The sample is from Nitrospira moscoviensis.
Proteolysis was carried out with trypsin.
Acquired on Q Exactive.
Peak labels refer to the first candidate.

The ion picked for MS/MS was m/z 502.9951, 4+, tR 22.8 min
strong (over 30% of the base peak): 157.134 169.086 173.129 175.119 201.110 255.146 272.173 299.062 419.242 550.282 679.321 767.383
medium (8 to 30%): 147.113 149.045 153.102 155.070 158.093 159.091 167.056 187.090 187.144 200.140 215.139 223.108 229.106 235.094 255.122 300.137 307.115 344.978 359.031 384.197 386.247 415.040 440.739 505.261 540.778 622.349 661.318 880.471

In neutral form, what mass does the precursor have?
2007.951 Da, calculated as (m/z − 1.00728) × 4.

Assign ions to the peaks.
158.093 y1-NH3, 175.119 y1, 255.146 y2-NH3, 272.173 y2, 384.197 b7++, 419.242 y3, 440.739 b8++, 505.261 b9++, 540.778 b10++, 550.282 y4, 661.318 y5-H2O, 679.321 y5, 767.383 b7, 880.471 b8

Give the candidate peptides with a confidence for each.
STHRGVELEASYEMFPR (prob. 0.99)

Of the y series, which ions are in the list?
y1, y2, y3, y4 and y5.

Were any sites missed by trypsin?
Missed sites: 1, after R4.

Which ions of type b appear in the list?
b7, b8, b9 and b10.